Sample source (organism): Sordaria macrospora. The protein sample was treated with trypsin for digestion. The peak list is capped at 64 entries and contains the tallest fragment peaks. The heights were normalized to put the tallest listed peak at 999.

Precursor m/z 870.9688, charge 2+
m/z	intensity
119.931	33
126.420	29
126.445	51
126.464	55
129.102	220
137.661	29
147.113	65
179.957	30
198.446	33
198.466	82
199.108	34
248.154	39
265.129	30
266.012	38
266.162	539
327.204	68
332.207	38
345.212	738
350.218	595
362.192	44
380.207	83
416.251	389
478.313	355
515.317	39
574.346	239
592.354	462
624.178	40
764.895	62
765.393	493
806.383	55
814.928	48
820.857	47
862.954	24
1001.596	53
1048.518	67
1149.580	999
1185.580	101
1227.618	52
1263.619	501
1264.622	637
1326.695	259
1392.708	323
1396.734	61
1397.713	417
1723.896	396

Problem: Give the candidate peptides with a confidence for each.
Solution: IVHKNPYSESAVAPTK
Posterior probability: 0.99

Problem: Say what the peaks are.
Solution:
129.102  y1-18
147.113  y1
199.108  PT internal
266.162  HK internal
327.204  y3-18
332.207  b3-18
345.212  y3
350.218  b3
416.251  y4
478.313  b4
515.317  y5
574.346  b5-18
592.354  b5
764.895  y14^2
1149.580  y11
1263.619  y12
1264.622  y12 13C
1396.734  b13